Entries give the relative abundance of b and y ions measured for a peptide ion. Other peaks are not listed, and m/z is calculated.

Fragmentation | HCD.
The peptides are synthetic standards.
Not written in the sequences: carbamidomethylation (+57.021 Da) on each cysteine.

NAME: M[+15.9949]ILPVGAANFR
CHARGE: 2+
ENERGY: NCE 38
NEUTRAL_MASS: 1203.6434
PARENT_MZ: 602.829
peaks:
175.119[7] (y_1)
261.127[53] (b_2)
322.187[2] (y_2)
367.701[1] (y_7²⁺)
374.211[37] (b_3)
416.227[5] (y_8²⁺)
436.230[2] (y_3)
471.264[1] (b_4)
472.769[1] (y_9²⁺)
507.267[3] (y_4)
578.305[3] (y_5)
635.326[23] (y_6)
734.394[10] (y_7)
831.447[100] (y_8)
944.531[17] (y_9)
1057.615[1] (y_10)
$$$$

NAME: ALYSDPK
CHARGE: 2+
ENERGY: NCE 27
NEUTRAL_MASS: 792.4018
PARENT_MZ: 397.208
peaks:
147.113[5] (y_1)
185.128[19] (b_2)
244.166[100] (y_2)
305.148[1] (y_5²⁺)
348.192[2] (b_3)
359.193[3] (y_3)
361.690[1] (y_6²⁺)
435.224[1] (b_4)
446.225[10] (y_4)
550.251[1] (b_5)
609.288[67] (y_5)
722.372[5] (y_6)
$$$$

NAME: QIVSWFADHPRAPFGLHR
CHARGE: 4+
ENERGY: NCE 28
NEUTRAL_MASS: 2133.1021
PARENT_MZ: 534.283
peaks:
175.119[25] (y_1)
242.150[12] (b_2)
396.556[12] (y_10³⁺)
458.578[17] (y_12³⁺)
482.283[3] (y_4)
507.600[51] (y_13³⁺)
525.801[100] (y_9²⁺)
569.627[38] (y_14³⁺)
594.331[43] (y_10²⁺)
598.638[85] (y_15³⁺)
614.330[6] (b_5)
631.660[39] (y_16³⁺)
651.844[34] (y_11²⁺)
687.363[83] (y_12²⁺)
760.897[96] (y_13²⁺)
761.398[85] (b_6)
853.937[20] (y_14²⁺)
897.453[20] (y_15²⁺)
$$$$

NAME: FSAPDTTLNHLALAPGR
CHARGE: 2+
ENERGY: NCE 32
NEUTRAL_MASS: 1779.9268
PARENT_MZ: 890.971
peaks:
175.119[31] (y_1)
329.193[100] (y_3)
400.230[64] (y_4)
513.314[34] (y_5)
584.352[63] (y_6)
632.362[32] (y_12²⁺)
697.436[41] (y_7)
738.402[86] (y_14²⁺)
834.494[29] (y_8)
948.537[61] (y_9)
1061.621[36] (y_10)
1162.669[26] (y_11)
1452.748[23] (b_14)
$$$$

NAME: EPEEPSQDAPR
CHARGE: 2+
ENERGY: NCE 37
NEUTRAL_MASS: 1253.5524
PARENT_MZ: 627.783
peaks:
175.119[6] (y_1)
227.103[7] (b_2)
272.172[14] (y_2)
293.651[1] (y_5²⁺)
337.167[1] (y_6²⁺)
343.209[35] (y_3)
356.145[5] (b_3)
385.693[10] (y_7²⁺)
458.236[10] (y_4)
485.188[1] (b_4)
563.262[1] (y_10²⁺)
586.294[9] (y_5)
673.326[18] (y_6)
770.379[100] (y_7)
899.422[9] (y_8)
1028.464[9] (y_9)
1125.517[1] (y_10)
$$$$

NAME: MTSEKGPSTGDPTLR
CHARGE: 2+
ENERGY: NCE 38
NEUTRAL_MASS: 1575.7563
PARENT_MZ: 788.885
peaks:
175.119[9] (y_1)
233.095[8] (b_2)
288.203[2] (y_2)
320.127[2] (b_3)
366.173[1] (b_7²⁺)
449.170[2] (b_4)
486.303[100] (y_4)
564.804[4] (y_11²⁺)
601.330[1] (y_5)
634.286[5] (b_6)
658.352[4] (y_6)
672.841[1] (y_13²⁺)
759.400[3] (y_7)
846.432[4] (y_8)
943.484[19] (y_9)
1000.506[43] (y_10)
1091.467[2] (b_11)
1128.601[6] (y_11)
1257.643[1] (y_12)
1344.675[2] (y_13)
$$$$

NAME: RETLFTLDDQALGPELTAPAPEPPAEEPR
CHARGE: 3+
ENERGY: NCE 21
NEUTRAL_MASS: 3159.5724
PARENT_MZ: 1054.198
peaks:
272.172[6] (y_2)
286.151[1] (b_2)
387.199[1] (b_3)
398.203[15] (y_7²⁺)
401.214[2] (y_3)
500.283[2] (b_4)
511.251[19] (y_9²⁺)
530.257[1] (y_4)
546.770[1] (y_10²⁺)
595.296[38] (y_11²⁺)
601.294[1] (y_5)
610.301[1] (b_10²⁺)
630.815[10] (y_12²⁺)
645.820[5] (b_11²⁺)
647.351[4] (b_5)
681.338[2] (y_13²⁺)
698.347[1] (y_6)
702.362[2] (b_12²⁺)
730.873[2] (b_13²⁺)
737.880[1] (y_14²⁺)
748.399[2] (b_6)
779.399[1] (b_14²⁺)
795.400[16] (y_7)
843.920[11] (b_15²⁺)
850.928[8] (y_16²⁺)
861.483[4] (b_7)
879.439[10] (y_17²⁺)
900.462[12] (b_16²⁺)
924.442[1] (y_8)
935.981[4] (y_18²⁺)
950.986[13] (b_17²⁺)
971.499[1] (y_19²⁺)
976.510[2] (b_8)
986.505[28] (b_18²⁺)
1021.495[24] (y_9)
1035.031[2] (b_19²⁺)
1035.529[4] (y_20²⁺)
1070.550[9] (b_20²⁺)
1091.537[2] (b_9)
1092.532[4] (y_10)
1150.556[1] (y_22²⁺)
1183.597[6] (b_22²⁺)
1189.585[100] (y_11)
1219.595[2] (b_10)
1260.622[10] (y_12)
1290.632[7] (b_11)
1361.670[8] (y_13)
1380.690[1] (b_26²⁺)
1403.717[14] (b_12)
1445.211[1] (b_27²⁺)
1460.738[8] (b_13)
1474.754[1] (y_14)
1686.833[1] (b_15)
1700.849[1] (y_16)
1757.870[2] (y_17)
1900.965[2] (b_17)
1972.002[6] (b_18)
$$$$

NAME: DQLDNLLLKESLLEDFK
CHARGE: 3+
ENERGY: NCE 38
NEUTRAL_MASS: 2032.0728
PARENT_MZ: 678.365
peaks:
147.113[40] (y_1)
244.093[100] (b_2)
294.181[97] (y_2)
357.177[5] (b_3)
409.208[28] (y_3)
472.204[1] (b_4)
538.251[24] (y_4)
554.798[9] (y_9²⁺)
586.247[1] (b_5)
611.340[5] (y_10²⁺)
635.338[2] (b_11²⁺)
651.335[28] (y_5)
667.882[3] (y_11²⁺)
699.331[4] (b_6)
724.424[2] (y_12²⁺)
764.419[12] (y_6)
781.445[3] (y_13²⁺)
838.959[3] (y_14²⁺)
851.451[26] (y_7)
895.501[4] (y_15²⁺)
980.494[32] (y_8)
1108.589[26] (y_9)
1221.672[20] (y_10)
1269.668[1] (b_11)
1334.757[9] (y_11)
$$$$

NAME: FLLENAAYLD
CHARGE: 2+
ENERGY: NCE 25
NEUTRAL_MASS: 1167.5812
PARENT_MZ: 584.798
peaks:
134.045[29] (y_1)
247.129[100] (y_2)
261.160[18] (b_2)
410.192[16] (y_3)
759.404[68] (b_7)
922.467[99] (b_8)
$$$$